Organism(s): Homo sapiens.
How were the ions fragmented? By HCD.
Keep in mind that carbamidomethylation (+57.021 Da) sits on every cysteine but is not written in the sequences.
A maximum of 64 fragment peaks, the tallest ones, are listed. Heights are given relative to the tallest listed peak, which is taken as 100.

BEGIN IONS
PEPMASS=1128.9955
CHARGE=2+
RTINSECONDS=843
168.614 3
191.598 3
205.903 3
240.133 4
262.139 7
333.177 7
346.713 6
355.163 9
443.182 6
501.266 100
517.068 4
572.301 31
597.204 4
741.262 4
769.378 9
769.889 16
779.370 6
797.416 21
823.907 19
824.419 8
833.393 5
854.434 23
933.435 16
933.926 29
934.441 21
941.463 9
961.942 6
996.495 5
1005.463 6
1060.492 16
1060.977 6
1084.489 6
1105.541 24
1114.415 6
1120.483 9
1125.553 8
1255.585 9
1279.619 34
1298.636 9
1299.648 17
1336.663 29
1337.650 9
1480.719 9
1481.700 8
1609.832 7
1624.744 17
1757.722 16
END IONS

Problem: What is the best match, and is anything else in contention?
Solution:
* SCSGPGSGSGSGPGPSSGPGAAPAADK (prob. 99%)

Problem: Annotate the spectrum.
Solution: 240.133 is internal AAP | 262.139 is y2+ | 333.177 is y3+ | 355.163 is internal PAAD | 501.266 is y5+ | 572.301 is y6+ | 797.416 is y9+ | 854.434 is y10+ | 933.435 is y23++ | 941.463 is y11+ | 961.942 is y24++ | 1005.463 is y25++ | 1114.415 is b14-H2O+ | 1120.483 is p-NH3++ | 1125.553 is y13+ | 1279.619 is y15+ | 1336.663 is y16+ | 1480.719 is y18+ | 1624.744 is y20+

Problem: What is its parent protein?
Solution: Ankyrin repeat- and BTB/POZ domain-containing protein 3 (ABTB3, A6QL63), residues 260 to 286.

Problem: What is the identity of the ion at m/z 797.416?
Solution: m/z 797.416: y9+, the last 9 residues (PGAAPAADK), charge 1+.

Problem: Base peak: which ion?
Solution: m/z 501.266 is identified as y5+, representing the last 5 residues (PAADK), charge 1+.

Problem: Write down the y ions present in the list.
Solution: y2, y3, y5, y6, y9, y10, y11, y13, y15, y16, y18, y20, y23, y24 and y25.